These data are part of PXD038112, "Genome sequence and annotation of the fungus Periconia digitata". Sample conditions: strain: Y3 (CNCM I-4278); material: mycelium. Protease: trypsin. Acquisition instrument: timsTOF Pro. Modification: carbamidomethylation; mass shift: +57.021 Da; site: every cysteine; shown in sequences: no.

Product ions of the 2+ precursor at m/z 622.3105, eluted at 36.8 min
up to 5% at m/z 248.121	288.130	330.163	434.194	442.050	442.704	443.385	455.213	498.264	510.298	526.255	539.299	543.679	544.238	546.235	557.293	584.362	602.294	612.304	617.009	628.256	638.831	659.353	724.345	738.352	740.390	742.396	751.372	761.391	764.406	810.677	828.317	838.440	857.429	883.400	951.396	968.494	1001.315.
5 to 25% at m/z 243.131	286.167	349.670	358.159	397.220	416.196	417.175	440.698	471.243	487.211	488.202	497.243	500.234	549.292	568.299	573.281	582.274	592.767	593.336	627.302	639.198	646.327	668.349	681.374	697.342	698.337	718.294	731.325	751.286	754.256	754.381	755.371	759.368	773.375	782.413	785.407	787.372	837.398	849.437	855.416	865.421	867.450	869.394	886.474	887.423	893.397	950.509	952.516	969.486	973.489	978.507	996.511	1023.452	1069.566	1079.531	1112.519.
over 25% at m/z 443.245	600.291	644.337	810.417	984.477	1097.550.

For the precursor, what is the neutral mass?
1242.606 Da, from (m/z − 1.00728) × 2.

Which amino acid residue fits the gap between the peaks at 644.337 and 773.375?
Difference 129.038, in line with glutamate (E) (residue mass 129.043).

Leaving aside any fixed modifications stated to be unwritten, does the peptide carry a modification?
No.

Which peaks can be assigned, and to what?
248.121	y2
644.337	y5
773.375	y6
886.474	y7
243.131	b2
358.159	b3
471.243	b4
600.291	b5
697.342	b6
810.417	b7
996.511	b8
1097.550	b9
416.196	y3-H2O
417.175	y3-NH3
627.302	y5-NH3
755.371	y6-H2O
984.477	y8-NH3
1112.519	y9-H2O
582.274	b5-H2O
978.507	b8-H2O
1079.531	b9-H2O
330.163	a3
443.245	a4
397.220	int. PIW
455.213	int. DIEP

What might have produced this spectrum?
* IEDIEPIWTQ, 99%

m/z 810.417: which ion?
That peak, m/z 810.417, is b7: the first 7 residues (IEDIEPI), charge 1+.

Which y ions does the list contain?
y2, y5, y6 and y7.